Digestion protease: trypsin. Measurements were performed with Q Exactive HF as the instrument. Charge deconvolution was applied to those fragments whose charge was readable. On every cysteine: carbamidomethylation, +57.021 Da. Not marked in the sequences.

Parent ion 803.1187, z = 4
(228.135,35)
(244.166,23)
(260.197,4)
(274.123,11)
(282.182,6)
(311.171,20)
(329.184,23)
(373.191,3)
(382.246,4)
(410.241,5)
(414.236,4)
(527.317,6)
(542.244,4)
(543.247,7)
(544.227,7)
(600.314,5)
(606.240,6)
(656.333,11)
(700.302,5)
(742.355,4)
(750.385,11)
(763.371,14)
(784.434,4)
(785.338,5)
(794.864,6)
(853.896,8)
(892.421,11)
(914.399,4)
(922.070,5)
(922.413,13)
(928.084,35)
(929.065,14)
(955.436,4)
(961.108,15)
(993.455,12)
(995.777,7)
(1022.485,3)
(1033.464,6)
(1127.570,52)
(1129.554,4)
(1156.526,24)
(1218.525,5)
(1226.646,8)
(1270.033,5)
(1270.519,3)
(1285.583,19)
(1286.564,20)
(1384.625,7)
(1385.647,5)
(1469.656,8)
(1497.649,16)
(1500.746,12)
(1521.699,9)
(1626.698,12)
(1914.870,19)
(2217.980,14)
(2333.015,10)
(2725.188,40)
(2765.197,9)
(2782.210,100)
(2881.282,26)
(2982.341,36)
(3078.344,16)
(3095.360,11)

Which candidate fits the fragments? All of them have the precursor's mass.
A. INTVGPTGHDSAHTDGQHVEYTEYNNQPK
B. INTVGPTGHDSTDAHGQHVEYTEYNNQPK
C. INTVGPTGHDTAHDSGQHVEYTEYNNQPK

(B)

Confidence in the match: 0.99
Peak labels: y2 = 244.166, y5 = 600.314, y6 = 763.371, y7 = 892.421, y8 = 993.455, y9 = 1156.526, y10 = 1285.583, y11 = 1384.625, y12 = 1521.699, y14(2+) = 853.896, y15(2+) = 922.413, y16 = 1914.870, y19 = 2217.980, y20 = 2333.015, y24 = 2725.188, y25 = 2782.210, y25(3+) = 928.084, y26 = 2881.282, y26(3+) = 961.108, y27 = 2982.341, b2 = 228.135, b3 = 329.184, y25-NH3 = 2765.197, y28-H2O = 3078.344, b3-H2O = 311.171, b4-H2O = 410.241